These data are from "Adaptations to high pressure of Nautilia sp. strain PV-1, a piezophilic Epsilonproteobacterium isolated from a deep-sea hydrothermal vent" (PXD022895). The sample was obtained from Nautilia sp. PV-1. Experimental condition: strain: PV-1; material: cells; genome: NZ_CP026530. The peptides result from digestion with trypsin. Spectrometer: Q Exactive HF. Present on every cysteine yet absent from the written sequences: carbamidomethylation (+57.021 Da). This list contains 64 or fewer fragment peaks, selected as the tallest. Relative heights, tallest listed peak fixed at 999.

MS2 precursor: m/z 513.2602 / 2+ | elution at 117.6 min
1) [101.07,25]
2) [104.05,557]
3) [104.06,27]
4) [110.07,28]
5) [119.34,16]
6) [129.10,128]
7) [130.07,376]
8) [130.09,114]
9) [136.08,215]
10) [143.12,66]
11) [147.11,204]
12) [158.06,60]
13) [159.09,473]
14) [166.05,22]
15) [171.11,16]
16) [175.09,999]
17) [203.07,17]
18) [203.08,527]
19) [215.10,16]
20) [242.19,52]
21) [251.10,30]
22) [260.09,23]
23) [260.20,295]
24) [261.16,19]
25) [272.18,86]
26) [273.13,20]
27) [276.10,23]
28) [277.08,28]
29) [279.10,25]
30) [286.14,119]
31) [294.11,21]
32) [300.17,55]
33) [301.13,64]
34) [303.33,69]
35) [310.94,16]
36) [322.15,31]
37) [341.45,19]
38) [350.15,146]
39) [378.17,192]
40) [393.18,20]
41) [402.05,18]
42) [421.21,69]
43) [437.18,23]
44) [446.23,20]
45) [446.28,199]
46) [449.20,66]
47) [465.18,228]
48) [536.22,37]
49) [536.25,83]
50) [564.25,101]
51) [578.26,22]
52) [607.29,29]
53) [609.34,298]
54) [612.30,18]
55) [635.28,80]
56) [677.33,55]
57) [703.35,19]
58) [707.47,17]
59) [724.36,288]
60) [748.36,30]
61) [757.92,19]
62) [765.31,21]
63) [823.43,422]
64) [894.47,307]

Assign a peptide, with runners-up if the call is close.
{"MAVDYWLK": "99%"}

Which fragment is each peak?
y1 (147.11); y2 (260.20); y3 (446.28); y4 (609.34); y5 (724.36); y6 (823.43); y7 (894.47); b2 (203.08); y1-H2O (129.10); y1-NH3 (130.09); y2-H2O (242.19); a2 (175.09); internal AV-CO (143.12); internal AV (171.11); internal VD (215.10); internal DY-CO (251.10); internal WL-CO (272.18); internal DY (279.10); internal AVD (286.14); internal WL (300.17); internal YW-CO (322.15); internal YW (350.15); internal VDY (378.17); internal AVDY (449.20); internal DYW (465.18); internal VDYW (564.25); internal DYWL (578.26); Imm-M (104.05); Imm-Y (136.08); Imm-W (159.09)

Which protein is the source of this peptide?
peptidylprolyl isomerase (NAMH_0627, B9L8T5, Nautilia profundicola), residues 112 to 119.

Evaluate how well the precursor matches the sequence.
The calculated m/z equals 513.2599; accordingly, the error equals +0.6 ppm.

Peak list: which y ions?
y1, y2, y3, y4, y5, y6 and y7.

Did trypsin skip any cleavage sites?
Zero.